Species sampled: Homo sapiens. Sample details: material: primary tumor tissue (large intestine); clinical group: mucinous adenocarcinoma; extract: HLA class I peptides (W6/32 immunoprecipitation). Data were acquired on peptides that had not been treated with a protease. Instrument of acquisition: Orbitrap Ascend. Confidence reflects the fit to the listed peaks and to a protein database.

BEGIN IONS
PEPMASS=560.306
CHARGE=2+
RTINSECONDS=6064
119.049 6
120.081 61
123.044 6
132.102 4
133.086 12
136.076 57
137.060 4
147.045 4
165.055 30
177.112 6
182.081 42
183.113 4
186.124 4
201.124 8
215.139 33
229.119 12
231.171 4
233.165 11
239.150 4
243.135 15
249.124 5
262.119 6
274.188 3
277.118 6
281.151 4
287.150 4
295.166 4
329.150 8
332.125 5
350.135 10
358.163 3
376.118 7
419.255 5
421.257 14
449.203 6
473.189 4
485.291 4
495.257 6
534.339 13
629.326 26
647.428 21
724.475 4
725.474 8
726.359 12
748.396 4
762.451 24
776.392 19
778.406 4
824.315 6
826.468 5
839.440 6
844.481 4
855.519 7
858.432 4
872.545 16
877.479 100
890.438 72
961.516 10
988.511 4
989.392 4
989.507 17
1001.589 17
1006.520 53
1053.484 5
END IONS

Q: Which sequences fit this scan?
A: IEDDLIFRV (99%)

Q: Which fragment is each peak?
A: imm. F at 120.081; int(DL-28) at 201.124; a2 at 215.139; int(DL) at 229.119; b2 at 243.135; y2 at 274.188; b3 at 358.163; y3 at 421.257; b4 at 473.189; y8-17(2+) at 495.257; y4 at 534.339; y5 at 647.428; y6 at 762.451; y7 at 877.479; y8-18 at 988.511; y8-17 at 989.507; y8 at 1006.520

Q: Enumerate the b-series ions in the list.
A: b2, b3 and b4.

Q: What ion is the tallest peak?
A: The signal at m/z 877.479 corresponds to y7, namely the last 7 residues (DDLIFRV), charge 1+.

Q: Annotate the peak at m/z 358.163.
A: At m/z 358.163 the ion is b3, which denotes the first 3 residues (IED), charge 1+.

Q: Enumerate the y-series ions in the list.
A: y2, y3, y4, y5, y6, y7 and y8.